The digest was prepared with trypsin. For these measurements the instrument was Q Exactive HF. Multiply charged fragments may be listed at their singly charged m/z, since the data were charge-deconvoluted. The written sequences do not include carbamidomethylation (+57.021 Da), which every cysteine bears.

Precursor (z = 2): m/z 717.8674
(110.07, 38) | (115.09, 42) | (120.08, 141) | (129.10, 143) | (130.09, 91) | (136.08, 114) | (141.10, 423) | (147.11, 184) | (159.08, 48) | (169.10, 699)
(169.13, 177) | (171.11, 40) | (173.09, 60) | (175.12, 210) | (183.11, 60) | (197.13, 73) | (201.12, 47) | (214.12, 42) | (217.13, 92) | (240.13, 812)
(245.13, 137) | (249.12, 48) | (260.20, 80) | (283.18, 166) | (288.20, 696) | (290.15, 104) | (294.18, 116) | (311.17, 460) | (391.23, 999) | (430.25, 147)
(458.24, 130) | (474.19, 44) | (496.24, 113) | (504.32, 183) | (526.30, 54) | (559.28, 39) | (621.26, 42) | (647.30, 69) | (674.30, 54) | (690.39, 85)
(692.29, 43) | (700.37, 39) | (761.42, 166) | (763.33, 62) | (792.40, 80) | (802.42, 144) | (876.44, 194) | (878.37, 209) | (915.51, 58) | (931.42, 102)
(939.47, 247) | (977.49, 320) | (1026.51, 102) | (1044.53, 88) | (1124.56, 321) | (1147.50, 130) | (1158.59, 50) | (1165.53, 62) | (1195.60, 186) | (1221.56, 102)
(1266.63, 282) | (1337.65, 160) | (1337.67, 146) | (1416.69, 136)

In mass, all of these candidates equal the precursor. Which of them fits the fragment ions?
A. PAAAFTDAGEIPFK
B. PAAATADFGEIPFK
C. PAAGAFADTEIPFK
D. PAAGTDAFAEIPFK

Candidate A.

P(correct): 0.99
Annotation:
- y3, 391.23
- b3, 240.13
- b2, 169.10
- b4, 311.17
- a2, 141.10
- y10, 1124.56
- y9, 977.49
- y12, 1266.63
- y8, 876.44
- y11, 1195.60
- y1, 147.11
- y4, 504.32
- a4, 283.18
- y7, 761.42
- a5, 430.25
- y13, 1337.67
- y1-H2O, 129.10
- imm F, 120.08
- internal PF, 245.13
- b5, 458.24
- y2, 294.18
- b10, 931.42
- internal PF-CO, 217.13
- y1-NH3, 130.09
- y6, 690.39
- internal FT, 249.12
- internal AAA, 214.12